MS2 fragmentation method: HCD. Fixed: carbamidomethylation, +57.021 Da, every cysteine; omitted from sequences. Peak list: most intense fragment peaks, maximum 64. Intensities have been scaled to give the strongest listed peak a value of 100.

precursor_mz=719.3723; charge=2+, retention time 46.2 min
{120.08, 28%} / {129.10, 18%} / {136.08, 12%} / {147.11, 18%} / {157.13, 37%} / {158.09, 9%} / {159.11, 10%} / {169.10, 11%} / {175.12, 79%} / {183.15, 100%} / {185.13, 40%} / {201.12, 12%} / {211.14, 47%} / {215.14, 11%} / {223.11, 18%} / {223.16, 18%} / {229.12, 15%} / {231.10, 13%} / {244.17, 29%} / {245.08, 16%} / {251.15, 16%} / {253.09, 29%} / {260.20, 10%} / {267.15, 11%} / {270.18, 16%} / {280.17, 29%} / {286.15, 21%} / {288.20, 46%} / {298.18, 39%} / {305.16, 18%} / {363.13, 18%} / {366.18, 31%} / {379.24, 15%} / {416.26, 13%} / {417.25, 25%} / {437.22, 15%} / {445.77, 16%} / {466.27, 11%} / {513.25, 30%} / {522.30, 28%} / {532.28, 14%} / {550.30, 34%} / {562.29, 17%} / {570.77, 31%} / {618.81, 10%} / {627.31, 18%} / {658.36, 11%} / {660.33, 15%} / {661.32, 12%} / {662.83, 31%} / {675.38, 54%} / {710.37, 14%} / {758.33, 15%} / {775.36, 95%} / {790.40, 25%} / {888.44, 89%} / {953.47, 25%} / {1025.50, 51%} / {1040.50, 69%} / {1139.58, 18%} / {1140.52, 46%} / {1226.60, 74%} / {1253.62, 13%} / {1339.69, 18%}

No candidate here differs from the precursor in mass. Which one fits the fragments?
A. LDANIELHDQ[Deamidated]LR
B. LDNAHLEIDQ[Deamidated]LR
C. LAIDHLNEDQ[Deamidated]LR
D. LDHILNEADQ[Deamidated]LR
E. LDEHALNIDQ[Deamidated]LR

The answer is C, LAIDHLNEDQ[Deamidated]LR. Compare the matched b and y ions: 6 for A, 6 for B, 16 for C, 7 for D and 6 for E.

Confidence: high
Close rivals: LAIDHLN[Deamidated]EDQLR [very low]
Fragment matches (first sequence): a2 at 157.13, y1-NH3 at 158.09, y1 at 175.12, b2 at 185.13, internal-ID-CO at 201.12, internal-HL-CO at 223.16, internal-ID at 229.12, internal-ED at 245.08, internal-HL at 251.15, internal-DH at 253.09, y2 at 288.20, internal-IDH at 366.18, y3 at 417.25, internal-AIDH at 437.22, y8++ at 513.25, a5 at 522.30, y4 at 532.28, b5 at 550.30, y9++ at 570.77, y10++ at 627.31, y5 at 661.32, y11++ at 662.83, prec-H2O++ at 710.37, y6-NH3 at 758.33, y6 at 775.36, y7 at 888.44, y8 at 1025.50, y9 at 1140.52, y10 at 1253.62